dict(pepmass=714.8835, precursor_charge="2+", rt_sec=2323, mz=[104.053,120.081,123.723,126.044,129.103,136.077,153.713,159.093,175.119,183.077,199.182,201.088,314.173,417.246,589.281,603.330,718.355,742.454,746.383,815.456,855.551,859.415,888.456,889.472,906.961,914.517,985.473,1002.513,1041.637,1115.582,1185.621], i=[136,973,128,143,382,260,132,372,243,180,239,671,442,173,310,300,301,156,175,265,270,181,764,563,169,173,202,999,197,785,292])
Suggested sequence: EAILNGLDWIER
ID confidence: 99%
Mods: none
Mass error: +8.1 ppm
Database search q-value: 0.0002
Neutral mass: 1427.752 Da
Residues whose order the peaks leave open: E1-A2, G6-L7, I10-E11
Labelled peaks:
imm W 159.093
y1 175.119
b2-H2O 183.077
b2 201.088
b3 314.173
y3 417.246
y4 603.330
y5 718.355
y7 888.456
y8-NH3 985.473
y8 1002.513
y9 1115.582

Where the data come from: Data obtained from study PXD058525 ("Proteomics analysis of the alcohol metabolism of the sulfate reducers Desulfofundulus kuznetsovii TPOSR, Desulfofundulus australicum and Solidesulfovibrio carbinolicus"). Sample conditions: material: cells; genotype: wild type; treatment: electron donor: ethanol; dose: 20 mM; medium: sulfate basal medium with cobalt and vitamin B12; time: mid-exponential phase. Digestion of the proteins employed trypsin. Instrument and fragmentation method: Orbitrap Exploris 480, HCD.